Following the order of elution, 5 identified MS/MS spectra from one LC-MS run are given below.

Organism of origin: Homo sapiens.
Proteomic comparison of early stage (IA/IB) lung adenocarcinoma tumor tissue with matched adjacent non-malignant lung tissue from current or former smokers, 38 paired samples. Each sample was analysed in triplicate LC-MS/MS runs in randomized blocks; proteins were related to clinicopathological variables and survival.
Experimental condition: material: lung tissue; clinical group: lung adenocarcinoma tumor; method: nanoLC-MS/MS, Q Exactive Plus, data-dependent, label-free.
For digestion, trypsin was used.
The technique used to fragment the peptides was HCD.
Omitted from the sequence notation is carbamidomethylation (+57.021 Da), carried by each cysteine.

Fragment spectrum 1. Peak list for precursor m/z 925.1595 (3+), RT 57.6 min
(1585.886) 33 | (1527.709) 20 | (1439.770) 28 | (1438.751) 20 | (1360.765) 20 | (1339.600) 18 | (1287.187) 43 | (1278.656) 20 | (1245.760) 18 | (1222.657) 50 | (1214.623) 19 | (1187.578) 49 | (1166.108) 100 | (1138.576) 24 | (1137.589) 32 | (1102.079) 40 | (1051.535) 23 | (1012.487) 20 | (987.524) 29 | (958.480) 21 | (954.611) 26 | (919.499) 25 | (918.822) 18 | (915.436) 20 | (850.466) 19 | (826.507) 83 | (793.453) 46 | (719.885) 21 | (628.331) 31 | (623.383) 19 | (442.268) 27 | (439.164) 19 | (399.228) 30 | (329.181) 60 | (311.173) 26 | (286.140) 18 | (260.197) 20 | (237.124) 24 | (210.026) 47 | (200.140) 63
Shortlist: {"AKELGATECINPQDYKKPIQEVLK as its M+1 isotope": "90%"}
Modified residues: only the fixed ones
Elemental formula: C122H202N32O39S
Monoisotopic mass: 2771.4528 Da
Neutral mass: 2772.457 Da (M+1 peak)
Labelled peaks:
- b2, 200.14
- y2, 260.20
- b3-H2O, 311.17
- b3, 329.18
- b4, 442.27
- y10 2+, 623.38
- y13 2+, 793.45
- y7, 826.51
- y14 2+, 850.47
- parent-H2O 3+, 918.82
- y8, 954.61
- y17 2+, 1051.54
- y18 2+, 1102.08
- y19 2+, 1137.59
- y20 2+, 1166.11
- b11, 1187.58
- y21 2+, 1222.66
- y10, 1245.76
- y22-NH3 2+, 1278.66
- y22 2+, 1287.19
- y11, 1360.77
- b14, 1527.71
- y13, 1585.89

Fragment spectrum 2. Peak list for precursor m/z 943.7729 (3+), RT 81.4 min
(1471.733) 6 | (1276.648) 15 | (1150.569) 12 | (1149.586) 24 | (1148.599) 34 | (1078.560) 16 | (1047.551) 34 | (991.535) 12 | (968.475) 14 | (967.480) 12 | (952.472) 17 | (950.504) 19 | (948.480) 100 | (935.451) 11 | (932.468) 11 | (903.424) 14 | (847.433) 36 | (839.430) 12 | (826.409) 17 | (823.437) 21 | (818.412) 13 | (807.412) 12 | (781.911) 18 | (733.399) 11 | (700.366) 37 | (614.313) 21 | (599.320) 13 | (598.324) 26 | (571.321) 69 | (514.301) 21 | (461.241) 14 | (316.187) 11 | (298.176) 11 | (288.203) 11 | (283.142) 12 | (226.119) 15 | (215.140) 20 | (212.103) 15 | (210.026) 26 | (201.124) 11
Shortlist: {"TLTYFNYDQSGDFQTVTFEGPEIR as its M+1 isotope": "90%"}
Modified residues: none
Elemental formula: C128H182N30O43
Monoisotopic mass: 2827.2977 Da
Neutral mass: 2828.297 Da (M+1 peak)
Labelled peaks:
- TV internal, 201.12
- b2, 215.14
- y2, 288.20
- b3-H2O, 298.18
- b3, 316.19
- b4-H2O, 461.24
- y4, 514.30
- y5, 571.32
- y6, 700.37
- y7, 847.43
- b7, 903.42
- y8, 948.48
- y9, 1047.55
- y10, 1148.60
- y11, 1276.65

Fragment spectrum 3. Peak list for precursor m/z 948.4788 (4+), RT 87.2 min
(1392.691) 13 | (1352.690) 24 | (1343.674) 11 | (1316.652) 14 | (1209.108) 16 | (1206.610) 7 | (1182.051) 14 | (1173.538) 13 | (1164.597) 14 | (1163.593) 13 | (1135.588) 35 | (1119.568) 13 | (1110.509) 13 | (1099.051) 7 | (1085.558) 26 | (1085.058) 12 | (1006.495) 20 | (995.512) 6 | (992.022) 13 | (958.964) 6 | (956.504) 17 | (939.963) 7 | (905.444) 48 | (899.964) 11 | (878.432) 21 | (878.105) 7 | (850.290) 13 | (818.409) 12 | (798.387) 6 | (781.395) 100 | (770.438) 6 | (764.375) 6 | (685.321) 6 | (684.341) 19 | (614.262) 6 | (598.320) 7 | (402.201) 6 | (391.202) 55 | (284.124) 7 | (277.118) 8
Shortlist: {"EAIKSLQWMAGGTFTGEALQYTRDQLLPPSPNNR as its M+1 isotope": "85%"}
Modified residues: none
Elemental formula: C167H261N47O52S
Monoisotopic mass: 3788.8944 Da
Neutral mass: 3789.886 Da (M+1 peak)
Labelled peaks:
- y7 2+, 391.20
- y6, 684.34
- y7-NH3, 764.38
- b7, 770.44
- y7, 781.40
- y24 3+, 878.11
- y24 3+ 13C, 878.43
- y15 2+, 899.96
- b18 2+, 939.96
- b8, 956.50
- y17 2+, 992.02
- y19 2+, 1085.06
- y19 2+ 13C, 1085.56
- y20 2+, 1135.59
- y21 2+, 1209.11
- y24 2+, 1316.65
- y25-NH3 2+, 1343.67

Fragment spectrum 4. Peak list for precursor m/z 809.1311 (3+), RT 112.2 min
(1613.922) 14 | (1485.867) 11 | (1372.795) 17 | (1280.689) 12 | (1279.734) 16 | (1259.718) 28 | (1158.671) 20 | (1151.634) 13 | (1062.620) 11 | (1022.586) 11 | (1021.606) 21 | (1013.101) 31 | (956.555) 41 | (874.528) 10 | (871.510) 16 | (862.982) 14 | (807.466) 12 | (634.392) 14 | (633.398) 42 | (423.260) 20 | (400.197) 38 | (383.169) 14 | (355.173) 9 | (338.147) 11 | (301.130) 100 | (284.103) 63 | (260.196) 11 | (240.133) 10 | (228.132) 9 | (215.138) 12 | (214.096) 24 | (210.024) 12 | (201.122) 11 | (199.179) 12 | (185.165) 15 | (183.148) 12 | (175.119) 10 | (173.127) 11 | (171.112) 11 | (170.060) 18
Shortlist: {"WNVLGLQGALLTHFLQPIYLK as its M+1 isotope": "90%"}
Modified residues: none
Elemental formula: C118H182N28O27
Monoisotopic mass: 2423.3729 Da
Neutral mass: 2424.371 Da (M+1 peak)
Labelled peaks:
- LG internal, 171.11
- LT internal, 215.14
- y2, 260.20
- b2-NH3, 284.10
- b2, 301.13
- b3-NH3, 383.17
- b3, 400.20
- y3, 423.26
- y5, 633.40
- y14 2+, 807.47
- y15-NH3 2+, 862.98
- y15 2+, 871.51
- y7, 874.53
- y17 2+, 956.56
- y18 2+, 1013.10
- y8, 1021.61
- y19 2+, 1062.62
- y9, 1158.67
- y10, 1259.72
- y11, 1372.80
- y12, 1485.87
- y14, 1613.92

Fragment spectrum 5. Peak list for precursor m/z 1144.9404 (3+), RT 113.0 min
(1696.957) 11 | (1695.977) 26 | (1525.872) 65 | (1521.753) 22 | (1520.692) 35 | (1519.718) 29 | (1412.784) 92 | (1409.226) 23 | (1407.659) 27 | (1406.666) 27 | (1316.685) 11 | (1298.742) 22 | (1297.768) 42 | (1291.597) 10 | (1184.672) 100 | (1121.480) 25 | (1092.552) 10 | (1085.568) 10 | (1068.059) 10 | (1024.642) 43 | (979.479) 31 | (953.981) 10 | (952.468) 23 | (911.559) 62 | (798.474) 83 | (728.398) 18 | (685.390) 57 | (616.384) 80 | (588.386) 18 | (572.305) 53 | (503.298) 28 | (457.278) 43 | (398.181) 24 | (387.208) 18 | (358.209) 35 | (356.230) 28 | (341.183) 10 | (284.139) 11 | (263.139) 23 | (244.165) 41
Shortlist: {"FIKNIPWNFGQFEDGILDICLILLDVNPK as its M+1 isotope": "90%"}
Modified residues: only the fixed ones
Elemental formula: C162H247N37O43S
Monoisotopic mass: 3430.7999 Da
Neutral mass: 3431.799 Da (M+1 peak)
Labelled peaks:
- y2, 244.17
- PW internal, 284.14
- y3-NH3, 341.18
- IKN internal, 356.23
- y3, 358.21
- ICL internal, 387.21
- PWN internal, 398.18
- y4, 457.28
- b4, 503.30
- y5, 572.31
- a5, 588.39
- b5, 616.38
- y6, 685.39
- y7, 798.47
- y8, 911.56
- b16 2+, 953.98
- y9, 1024.64
- y10, 1184.67
- y11, 1297.77
- y12, 1412.78
- y13, 1525.87
- y15, 1695.98